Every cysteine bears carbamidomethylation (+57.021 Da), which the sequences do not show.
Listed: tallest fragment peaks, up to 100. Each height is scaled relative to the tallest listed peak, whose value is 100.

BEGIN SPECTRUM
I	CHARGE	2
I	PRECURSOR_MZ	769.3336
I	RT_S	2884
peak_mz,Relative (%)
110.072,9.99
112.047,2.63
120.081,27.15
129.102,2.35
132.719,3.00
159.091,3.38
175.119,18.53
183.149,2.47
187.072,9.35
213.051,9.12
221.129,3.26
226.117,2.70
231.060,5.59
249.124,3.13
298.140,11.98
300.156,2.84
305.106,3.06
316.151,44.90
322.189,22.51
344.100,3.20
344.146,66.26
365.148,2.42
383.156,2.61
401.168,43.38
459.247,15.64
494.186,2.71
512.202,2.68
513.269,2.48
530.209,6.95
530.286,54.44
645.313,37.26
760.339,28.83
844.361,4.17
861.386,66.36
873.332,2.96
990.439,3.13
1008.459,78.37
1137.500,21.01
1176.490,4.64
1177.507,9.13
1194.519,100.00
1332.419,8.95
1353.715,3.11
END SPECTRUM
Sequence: [Formyl]-SDIGEFTDDAHFR, fairly confident, 90%
Monoisotopic mass: 1536.6481 Da
Cleavages seen: 11 of 12
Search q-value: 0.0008
Protein match: Transketolase-like pyrimidine-binding domain-containing protein (SMACR_04160, A0A8S8ZP83)
Species: Sordaria macrospora
Order not fixed by the main ion series: S1-D2
Peak annotations: 110.072 Imm-H, 120.081 Imm-F, 175.119 y1+, 187.072 int. GE, 213.051 b2-H2O+, 221.129 int. FT-CO, 231.060 b2+, 249.124 int. FT, 300.156 int. IGE, 316.151 a3+, 322.189 y2+, 344.146 b3+, 383.156 b4-H2O+, 401.168 b4+, 459.247 y3+, 512.202 b5-H2O+, 530.209 b5+, 530.286 y4+, 645.313 y5+, 760.339 y6+, 844.361 y7-NH3+, 861.386 y7+, 990.439 y8-H2O+, 1008.459 y8+, 1137.500 y9+, 1194.519 y10+

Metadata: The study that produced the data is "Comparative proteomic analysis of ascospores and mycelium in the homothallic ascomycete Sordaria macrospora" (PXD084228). Species: Sordaria macrospora. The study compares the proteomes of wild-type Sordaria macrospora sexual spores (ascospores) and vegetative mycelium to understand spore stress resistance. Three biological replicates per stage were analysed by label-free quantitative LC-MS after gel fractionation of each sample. Sample details: genotype: wild type; medium: SWG medium. The digestion used trypsin. Fragmentation: HCD; instrument: Q Exactive HF.